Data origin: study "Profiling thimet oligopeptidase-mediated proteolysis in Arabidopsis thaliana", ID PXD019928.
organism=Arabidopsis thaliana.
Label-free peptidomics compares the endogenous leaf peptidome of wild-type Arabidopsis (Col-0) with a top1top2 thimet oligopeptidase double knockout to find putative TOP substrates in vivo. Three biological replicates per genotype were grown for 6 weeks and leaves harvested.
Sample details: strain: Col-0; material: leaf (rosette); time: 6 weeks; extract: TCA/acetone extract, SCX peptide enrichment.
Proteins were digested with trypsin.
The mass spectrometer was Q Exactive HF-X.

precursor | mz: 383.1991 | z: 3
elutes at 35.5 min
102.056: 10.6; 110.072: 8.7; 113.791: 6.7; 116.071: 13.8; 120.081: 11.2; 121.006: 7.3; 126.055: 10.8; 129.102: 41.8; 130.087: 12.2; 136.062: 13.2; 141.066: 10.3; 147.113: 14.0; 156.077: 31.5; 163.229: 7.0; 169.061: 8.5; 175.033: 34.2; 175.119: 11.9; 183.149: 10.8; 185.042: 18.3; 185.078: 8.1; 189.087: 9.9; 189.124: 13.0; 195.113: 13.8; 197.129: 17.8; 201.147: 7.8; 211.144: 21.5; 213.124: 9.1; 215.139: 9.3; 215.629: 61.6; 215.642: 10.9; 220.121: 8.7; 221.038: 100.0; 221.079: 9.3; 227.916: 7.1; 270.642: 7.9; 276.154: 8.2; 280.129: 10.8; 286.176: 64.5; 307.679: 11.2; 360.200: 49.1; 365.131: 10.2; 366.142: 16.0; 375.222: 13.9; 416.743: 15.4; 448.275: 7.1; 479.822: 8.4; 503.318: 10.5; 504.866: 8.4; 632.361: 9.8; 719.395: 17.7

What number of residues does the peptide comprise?
The peptide has 10 residues.

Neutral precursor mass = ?
Applying (m/z − 1.00728) × 3 yields 1146.575 Da.

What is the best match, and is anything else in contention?
EGEISEKVEK
Confidence in the match: firm

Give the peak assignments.
a1 = 102.056, y1-18 = 129.102, y1-17 = 130.087, y1 = 147.113, b2-18 = 169.061, y2 = 276.154, y5-18^2+ = 307.679, y6^2+ = 360.200, y3 = 375.222, y7^2+ = 416.743, y4 = 503.318, y5 = 632.361, y6 = 719.395